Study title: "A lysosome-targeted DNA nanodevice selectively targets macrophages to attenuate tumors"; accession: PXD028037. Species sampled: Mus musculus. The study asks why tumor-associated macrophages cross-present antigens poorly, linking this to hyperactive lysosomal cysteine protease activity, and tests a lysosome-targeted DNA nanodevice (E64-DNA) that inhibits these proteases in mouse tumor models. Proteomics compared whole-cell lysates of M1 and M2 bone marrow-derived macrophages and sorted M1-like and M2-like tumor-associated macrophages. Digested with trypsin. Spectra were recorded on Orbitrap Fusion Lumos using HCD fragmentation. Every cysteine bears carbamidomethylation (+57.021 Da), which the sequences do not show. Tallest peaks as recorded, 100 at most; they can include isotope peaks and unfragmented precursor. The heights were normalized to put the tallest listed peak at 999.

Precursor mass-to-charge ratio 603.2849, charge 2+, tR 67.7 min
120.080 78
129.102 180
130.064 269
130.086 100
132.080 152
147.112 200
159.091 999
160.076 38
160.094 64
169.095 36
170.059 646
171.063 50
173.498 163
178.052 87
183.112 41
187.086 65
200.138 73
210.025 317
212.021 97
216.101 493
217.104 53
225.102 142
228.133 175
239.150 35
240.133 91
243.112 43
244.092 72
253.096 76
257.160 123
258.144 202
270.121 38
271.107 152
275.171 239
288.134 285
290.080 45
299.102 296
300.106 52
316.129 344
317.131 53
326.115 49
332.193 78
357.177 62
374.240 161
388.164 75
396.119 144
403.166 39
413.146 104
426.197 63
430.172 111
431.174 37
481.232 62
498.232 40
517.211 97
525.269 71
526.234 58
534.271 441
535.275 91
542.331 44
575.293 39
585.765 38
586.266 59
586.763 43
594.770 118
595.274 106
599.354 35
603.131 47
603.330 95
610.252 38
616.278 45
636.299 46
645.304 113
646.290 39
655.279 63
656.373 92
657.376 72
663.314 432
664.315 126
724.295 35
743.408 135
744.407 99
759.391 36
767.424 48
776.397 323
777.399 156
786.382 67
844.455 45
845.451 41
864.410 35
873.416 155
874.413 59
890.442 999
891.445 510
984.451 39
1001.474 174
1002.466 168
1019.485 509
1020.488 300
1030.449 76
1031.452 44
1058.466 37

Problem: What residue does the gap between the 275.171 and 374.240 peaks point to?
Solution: The observed gap, 99.069, agrees with the residue mass of valine (V), 99.068.

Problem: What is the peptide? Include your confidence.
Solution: {"WENLECVQK": "very strong"}

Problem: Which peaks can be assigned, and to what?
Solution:
mz,ion
129.102,y1-H2O
130.086,y1-NH3
147.112,y1
159.091,Imm-W
160.094,Imm-W+i
244.092,int(EN)
257.160,y2-H2O
258.144,y2-NH3
275.171,y2
288.134,a2
290.080,int(EC)
316.129,b2
317.131,b2+i
374.240,y3
388.164,int(CVQ)
403.166,int(LEC)
413.146,b3-NH3
430.172,b3
431.174,b3+i
517.211,int(NLEC)
526.234,b4-NH3
534.271,y4
535.275,y4+i
594.770,precursor-NH3^2
595.274,precursor-NH3^2+i
645.304,y5-H2O
646.290,y5-NH3
655.279,b5-NH3
663.314,y5
664.315,y5+i
776.397,y6
777.399,y6+i
873.416,y7-NH3
874.413,y7-NH3+i
890.442,y7
891.445,y7+i
1001.474,y8-H2O
1019.485,y8
1020.488,y8+i
Likely also present: LNEAKEEFTSGGPLGQK [z=3] - b2 228.133, y3 332.193, b3 357.177, y5 542.331, y6 599.354, y7 656.373, y8 743.408, y9 844.455